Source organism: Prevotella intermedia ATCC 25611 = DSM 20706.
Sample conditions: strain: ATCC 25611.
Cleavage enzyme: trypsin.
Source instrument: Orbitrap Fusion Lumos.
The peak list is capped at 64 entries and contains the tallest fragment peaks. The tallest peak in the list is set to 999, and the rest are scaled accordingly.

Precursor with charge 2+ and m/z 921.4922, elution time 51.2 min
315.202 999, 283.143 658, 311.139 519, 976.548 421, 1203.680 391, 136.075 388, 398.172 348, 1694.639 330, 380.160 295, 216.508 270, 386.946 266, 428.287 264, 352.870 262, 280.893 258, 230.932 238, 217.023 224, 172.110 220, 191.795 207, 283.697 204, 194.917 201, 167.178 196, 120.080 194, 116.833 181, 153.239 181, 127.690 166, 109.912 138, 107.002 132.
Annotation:
315.20: y3 +PAK
428.29: y4 +L
976.55: y9
1203.68: y11 +NI
311.14: b2 +YF
398.17: b3 +S
380.16: b3-H2O
283.14: a2
120.08: immonium F
136.08: immonium Y
Match: YFSLQNINLGYTLPAK
Chance of being right: 90%
Modifications: none
Formula: C87H132N20O24
Calculated mass: 1840.9723 Da
Error: -1.4 ppm
Matched intensity: 55%
Bond coverage: 6 of 15
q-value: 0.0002
Neutral mass: 1840.970 Da
Residues the ladder does not order: Y1-F2, L4-Q5, N6-I7, N8-T12, P14-K16